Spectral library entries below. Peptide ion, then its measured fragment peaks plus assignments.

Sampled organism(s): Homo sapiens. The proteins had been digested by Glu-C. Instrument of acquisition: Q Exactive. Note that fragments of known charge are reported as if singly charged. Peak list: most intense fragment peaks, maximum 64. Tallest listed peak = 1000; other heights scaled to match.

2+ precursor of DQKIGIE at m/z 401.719
56.050 (rel. 24)
60.056 (rel. 19)
69.070 (rel. 43)
70.029 (rel. 20)
70.066 (rel. 62)
72.081 (rel. 170)
74.061 (rel. 61)
75.056 (rel. 43)
84.045 (rel. 226) [imm(E-H2O)]
84.081 (rel. 341) [imm(K-NH3)]
86.097 (rel. 950) [imm(L/I)]
88.040 (rel. 309) [a1]
102.055 (rel. 289) [imm(E)]
110.071 (rel. 27)
120.081 (rel. 35)
129.066 (rel. 31)
129.102 (rel. 279)
130.050 (rel. 332) [y1-H2O]
132.102 (rel. 34)
133.061 (rel. 329)
136.075 (rel. 21)
143.118 (rel. 76) [int. IG-CO]
148.060 (rel. 1000) [y1]
171.113 (rel. 62) [int. IG]
173.128 (rel. 18)
181.060 (rel. 23)
197.164 (rel. 50)
209.055 (rel. 32)
209.704 (rel. 22)
226.082 (rel. 37) [b2-H2O]
227.066 (rel. 75) [b2-NH3]
240.134 (rel. 36)
244.092 (rel. 92) [b2]
247.129 (rel. 35)
261.144 (rel. 37) [y2]
278.112 (rel. 22)
284.196 (rel. 24) [int. IGI]
337.150 (rel. 43)
353.218 (rel. 20)
372.188 (rel. 19) [b3]
384.296 (rel. 58)
410.238 (rel. 21)
412.291 (rel. 41) [int. KIGI]
418.993 (rel. 98)
431.249 (rel. 24) [y4]
448.219 (rel. 22)
467.261 (rel. 42) [b4-H2O]
485.270 (rel. 26) [b4]
495.328 (rel. 23)
507.255 (rel. 36)
523.322 (rel. 28)
525.265 (rel. 26) [b5-NH3]
533.307 (rel. 22)
542.292 (rel. 110) [b5]
550.333 (rel. 41)
559.344 (rel. 195) [y5]
561.303 (rel. 19)
592.344 (rel. 78)
610.354 (rel. 50)
627.382 (rel. 25)
669.390 (rel. 24) [y6-H2O]
707.345 (rel. 29)
943.569 (rel. 24)
1066.635 (rel. 59)
Conf.: firm

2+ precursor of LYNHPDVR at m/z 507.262
72.081 (rel. 66) [imm(V)]
84.045 (rel. 93)
84.081 (rel. 269)
86.097 (rel. 427) [imm(L/I)]
87.056 (rel. 39) [imm(N)]
88.040 (rel. 20) [imm(D)]
91.058 (rel. 29)
101.071 (rel. 19)
102.055 (rel. 58)
110.072 (rel. 293) [imm(H)]
112.087 (rel. 24) [imm(R-NH3)]
120.081 (rel. 198)
129.102 (rel. 291)
130.050 (rel. 42)
136.076 (rel. 285) [imm(Y)]
148.060 (rel. 61)
167.055 (rel. 21)
175.119 (rel. 93) [y1]
178.134 (rel. 35)
199.071 (rel. 19)
201.123 (rel. 22)
206.129 (rel. 26)
207.088 (rel. 23)
208.702 (rel. 21)
224.114 (rel. 65) [int. NH-CO]
235.082 (rel. 46)
249.159 (rel. 222) [a2]
252.109 (rel. 112) [int. NH]
257.160 (rel. 24) [y2-NH3]
274.187 (rel. 1000) [y2]
277.154 (rel. 92) [b2]
278.114 (rel. 28) [int. YN]
301.059 (rel. 32)
350.146 (rel. 31) [int. HPD]
389.213 (rel. 19) [y3]
391.197 (rel. 23) [b3]
415.171 (rel. 26) [int. YNH]
418.993 (rel. 31)
420.992 (rel. 41)
442.206 (rel. 43) [y7-NH3++]
443.167 (rel. 20)
468.618 (rel. 25)
469.241 (rel. 23) [y4-NH3]
474.247 (rel. 27)
486.267 (rel. 349) [y4]
500.261 (rel. 101) [a4]
528.256 (rel. 23) [b4]
534.824 (rel. 21)
556.322 (rel. 18)
623.029 (rel. 15)
623.324 (rel. 220) [y5]
627.252 (rel. 17)
669.429 (rel. 19)
679.413 (rel. 32)
697.424 (rel. 17)
703.313 (rel. 28)
704.072 (rel. 17)
720.341 (rel. 68) [y6-NH3]
737.368 (rel. 266) [y6]
740.336 (rel. 82) [b6]
825.519 (rel. 31)
900.431 (rel. 100) [y7]
948.490 (rel. 76)
1013.515 (rel. 72) [precursor]
Conf.: firm

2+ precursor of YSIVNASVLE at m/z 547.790
84.045 (rel. 72) [imm(E-H2O)]
86.097 (rel. 1000) [imm(L/I)]
89.060 (rel. 142)
102.055 (rel. 112) [imm(E)]
130.050 (rel. 162) [y1-H2O]
133.086 (rel. 110)
136.076 (rel. 73) [imm(Y)]
148.060 (rel. 881) [y1]
160.043 (rel. 19)
177.112 (rel. 28)
178.053 (rel. 44)
185.165 (rel. 32) [int. IV-CO]
186.087 (rel. 35) [int. NA]
187.108 (rel. 30) [int. SV]
210.026 (rel. 18)
213.160 (rel. 50) [int. IV]
213.736 (rel. 122)
213.750 (rel. 58)
214.118 (rel. 23) [int. VN]
223.108 (rel. 33) [a2]
233.092 (rel. 20) [b2-H2O]
240.134 (rel. 20)
243.133 (rel. 24) [y2-H2O]
251.103 (rel. 61) [b2]
255.109 (rel. 47)
261.144 (rel. 620) [y2]
282.180 (rel. 26) [int. SIV-H2O]
285.156 (rel. 36) [int. VNA]
300.191 (rel. 27) [int. SIV]
337.151 (rel. 25)
346.176 (rel. 117) [b3-H2O]
349.151 (rel. 17)
350.669 (rel. 19)
354.176 (rel. 82)
364.187 (rel. 67) [b3]
372.188 (rel. 15) [int. VNAS]
396.223 (rel. 25)
401.181 (rel. 52)
419.193 (rel. 18)
435.260 (rel. 24) [a4]
440.251 (rel. 20)
445.244 (rel. 27) [b4-H2O]
453.245 (rel. 20)
463.255 (rel. 37) [b4]
467.261 (rel. 57)
485.271 (rel. 43)
514.264 (rel. 57)
519.258 (rel. 17)
532.277 (rel. 54)
536.282 (rel. 21)
554.292 (rel. 25)
560.271 (rel. 17) [b5-NH3]
566.329 (rel. 26)
603.315 (rel. 25)
648.334 (rel. 57) [b6]
653.360 (rel. 25)
699.346 (rel. 32)
700.333 (rel. 38)
703.345 (rel. 18)
717.355 (rel. 270) [b7-H2O]
735.363 (rel. 18) [b7]
799.398 (rel. 32)
816.422 (rel. 86) [b8-H2O]
834.432 (rel. 20) [b8]
Conf.: firm

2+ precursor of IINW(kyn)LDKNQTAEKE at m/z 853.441
120.081 (rel. 38)
129.102 (rel. 1000)
132.077 (rel. 114)
146.060 (rel. 44)
163.087 (rel. 32)
173.092 (rel. 32) [int. TA]
174.055 (rel. 96)
199.181 (rel. 724) [a2]
223.108 (rel. 66)
227.175 (rel. 354) [b2]
228.134 (rel. 75) [int. IN]
240.134 (rel. 363)
243.109 (rel. 38) [int. NQ]
245.161 (rel. 32)
251.102 (rel. 38)
258.145 (rel. 81) [y2-H2O]
259.129 (rel. 87) [y2-NH3]
276.155 (rel. 549) [y2]
288.098 (rel. 98)
305.124 (rel. 407) [int. NW(kyn)]
341.218 (rel. 154) [b3]
358.245 (rel. 63)
387.187 (rel. 117) [y3-H2O]
405.198 (rel. 144) [y3]
418.209 (rel. 185) [int. INW(kyn)]
476.235 (rel. 123) [y4]
514.265 (rel. 35) [b4-NH3]
531.293 (rel. 173) [b4]
533.234 (rel. 45) [int. NW(kyn)LD]
577.284 (rel. 118) [y5]
644.377 (rel. 54) [b5]
658.316 (rel. 39)
672.331 (rel. 62)
688.319 (rel. 38) [y6-NH3]
705.343 (rel. 39) [y6]
759.407 (rel. 45) [b6]
787.360 (rel. 73)
819.385 (rel. 147) [y7]
900.445 (rel. 36)
903.435 (rel. 39)
915.453 (rel. 60)
947.482 (rel. 175) [y8]
983.526 (rel. 34) [b8-H2O]
1001.545 (rel. 37) [b8]
1028.543 (rel. 42)
1044.486 (rel. 71)
1062.507 (rel. 360) [y9]
1129.601 (rel. 49) [b9]
1175.591 (rel. 287) [y10]
1230.648 (rel. 53) [b10]
1301.686 (rel. 39) [b11]
1330.626 (rel. 43)
1332.654 (rel. 51)
1348.634 (rel. 68) [y11-NH3]
1348.644 (rel. 61)
1365.665 (rel. 203) [y11]
1413.711 (rel. 32) [b12-NH3]
1430.732 (rel. 93) [b12]
1462.687 (rel. 216) [y12-NH3]
1479.708 (rel. 589) [y12]
1592.792 (rel. 143) [y13]
1687.860 (rel. 208)
1705.875 (rel. 917) [precursor]
1707.708 (rel. 35)
Conf.: good

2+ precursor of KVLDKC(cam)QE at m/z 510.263
72.081 (rel. 85) [imm(V)]
74.061 (rel. 16)
84.045 (rel. 81) [imm(E-H2O)]
84.081 (rel. 756) [imm(K-NH3)]
86.097 (rel. 147) [imm(L/I)]
87.056 (rel. 19)
101.071 (rel. 29) [imm(Q)]
101.108 (rel. 87) [a1]
102.055 (rel. 55) [imm(E)]
102.092 (rel. 19)
107.967 (rel. 1000)
110.071 (rel. 47)
116.017 (rel. 14)
120.081 (rel. 13)
129.102 (rel. 999)
130.050 (rel. 37) [y1-H2O]
131.081 (rel. 49)
133.043 (rel. 50) [imm(C(cam))]
133.061 (rel. 13)
136.076 (rel. 17)
148.060 (rel. 132) [y1]
158.964 (rel. 388)
183.149 (rel. 140)
195.113 (rel. 21)
197.165 (rel. 37)
199.181 (rel. 26)
200.176 (rel. 19) [a2]
208.839 (rel. 34)
210.160 (rel. 28) [b2-H2O]
211.144 (rel. 39) [b2-NH3]
226.118 (rel. 30)
228.170 (rel. 40) [b2]
231.097 (rel. 13)
240.134 (rel. 18)
241.082 (rel. 14)
244.129 (rel. 43)
258.108 (rel. 25) [y2-H2O]
259.092 (rel. 38) [y2-NH3]
276.119 (rel. 21) [y2]
289.096 (rel. 50)
323.244 (rel. 14) [b3-H2O]
341.254 (rel. 22) [b3]
357.213 (rel. 15) [int. LDK]
372.706 (rel. 13) [b6++]
404.159 (rel. 13) [int. DKC(cam)]
413.744 (rel. 17)
419.122 (rel. 32) [y3-NH3]
427.743 (rel. 14)
436.149 (rel. 59) [y3]
436.733 (rel. 17) [b7++]
439.255 (rel. 13) [b4-NH3]
456.281 (rel. 47) [b4]
493.236 (rel. 14)
501.267 (rel. 23)
517.243 (rel. 54) [int. LDKC(cam)]
564.244 (rel. 46) [y4]
616.310 (rel. 29)
645.301 (rel. 26)
679.269 (rel. 56) [y5]
775.328 (rel. 20) [y6-NH3]
792.354 (rel. 142) [y6]
891.422 (rel. 56) [y7]
1002.489 (rel. 53)
1019.517 (rel. 182) [precursor]
Conf.: firm